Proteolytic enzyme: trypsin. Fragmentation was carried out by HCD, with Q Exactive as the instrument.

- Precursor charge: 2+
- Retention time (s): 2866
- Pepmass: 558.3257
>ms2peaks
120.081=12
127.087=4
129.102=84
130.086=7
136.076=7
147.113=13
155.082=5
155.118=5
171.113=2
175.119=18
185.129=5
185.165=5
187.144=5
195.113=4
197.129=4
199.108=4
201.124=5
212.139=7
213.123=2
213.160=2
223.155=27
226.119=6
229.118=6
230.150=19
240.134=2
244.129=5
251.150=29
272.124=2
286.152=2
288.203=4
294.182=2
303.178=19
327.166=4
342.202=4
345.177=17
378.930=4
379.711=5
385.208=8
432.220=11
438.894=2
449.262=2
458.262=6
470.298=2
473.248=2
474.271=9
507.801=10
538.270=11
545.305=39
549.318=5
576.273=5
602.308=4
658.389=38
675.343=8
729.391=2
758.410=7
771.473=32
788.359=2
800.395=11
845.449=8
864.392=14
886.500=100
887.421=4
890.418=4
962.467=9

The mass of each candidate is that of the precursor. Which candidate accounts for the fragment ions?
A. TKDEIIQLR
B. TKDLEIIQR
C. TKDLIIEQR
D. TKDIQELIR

C, i.e. TKDLIIEQR.

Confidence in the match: 0.99
Assigned peaks: y7+ = 886.50, y4+ = 545.31, y5+ = 658.39, y6+ = 771.47, b2+ = 230.15, y2+ = 303.18, y1+ = 175.12, b3+ = 345.18, y3+ = 432.22, y8++ = 507.80, b2-H2O+ = 212.14, b4+ = 458.26, internal-DL = 229.12, internal-DL-CO = 201.12, internal-KD = 244.13, precursor-H2O++ = 549.32, b3-H2O+ = 327.17, internal-DLI = 342.20, y2-NH3+ = 286.15, b2-NH3+ = 213.12, internal-KDLI = 470.30